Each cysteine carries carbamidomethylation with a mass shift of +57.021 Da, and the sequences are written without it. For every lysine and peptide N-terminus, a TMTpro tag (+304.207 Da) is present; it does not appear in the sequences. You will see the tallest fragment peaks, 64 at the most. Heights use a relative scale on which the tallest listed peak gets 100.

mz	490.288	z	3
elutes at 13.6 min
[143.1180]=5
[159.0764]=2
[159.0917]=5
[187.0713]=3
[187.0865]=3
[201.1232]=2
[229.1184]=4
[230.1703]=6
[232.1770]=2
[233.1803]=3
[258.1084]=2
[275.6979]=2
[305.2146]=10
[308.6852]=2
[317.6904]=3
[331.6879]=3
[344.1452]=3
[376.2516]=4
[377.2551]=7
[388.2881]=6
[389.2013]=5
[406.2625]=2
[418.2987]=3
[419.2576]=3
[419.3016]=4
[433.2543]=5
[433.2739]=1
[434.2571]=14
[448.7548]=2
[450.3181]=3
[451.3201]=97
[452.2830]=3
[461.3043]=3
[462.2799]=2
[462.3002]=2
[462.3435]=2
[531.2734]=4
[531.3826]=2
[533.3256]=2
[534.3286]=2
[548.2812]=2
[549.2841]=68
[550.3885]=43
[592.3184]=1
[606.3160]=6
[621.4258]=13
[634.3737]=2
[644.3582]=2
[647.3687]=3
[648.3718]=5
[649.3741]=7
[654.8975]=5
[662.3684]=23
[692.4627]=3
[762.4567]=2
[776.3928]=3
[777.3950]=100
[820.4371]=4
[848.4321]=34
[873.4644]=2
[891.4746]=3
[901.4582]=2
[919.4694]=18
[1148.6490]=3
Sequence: EDIDAAVK
Conf.: very strong, 99%
Modifications: only the fixed ones | Molecular formula: C52[13C]14H111N11[15N]4O21 | Theoretical neutral mass: 1467.8430 Da | Cleavages seen: 7 of 7 | Species: Mus musculus | Order not fixed by the main ion series: none
Assigned peaks: 451.32: y1 +K, 550.39: y2 +V, 275.70: y2++, 621.43: y3 +A, 692.46: y4 +A, 434.26: b1 +E, 549.28: b2 +D, 662.37: b3 +I, 777.40: b4 +D, 848.43: b5 +A, 919.47: b6 +A, 531.27: b2-H2O, 644.36: b3-H2O, 901.46: b6-H2O, 406.26: a1, 634.37: a3, 820.44: a5, 891.47: a6, 159.08: internal-DA-CO, 187.07: internal-DA, 201.12: internal-DI-CO, 229.12: internal-DI, 258.11: internal-DAA, 344.15: internal-DID, 305.21: intact tag

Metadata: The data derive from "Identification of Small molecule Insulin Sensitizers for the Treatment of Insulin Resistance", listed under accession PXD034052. Species of origin: Mus musculus. The study develops a luminescence-based high-throughput assay for GLUT4 translocation and identifies a small-molecule insulin sensitizer that acts through Unc119 proteins, independently of PPAR. Proteomics samples were TMTpro 16-plex labelled, pooled and fractionated, so each run holds a mix of conditions. Experimental condition: multiplex: pooled TMTpro-16plex channels of mixed experimental conditions. Protease for the digest: trypsin. Instrument used: Orbitrap Eclipse. Fragmentation used: HCD.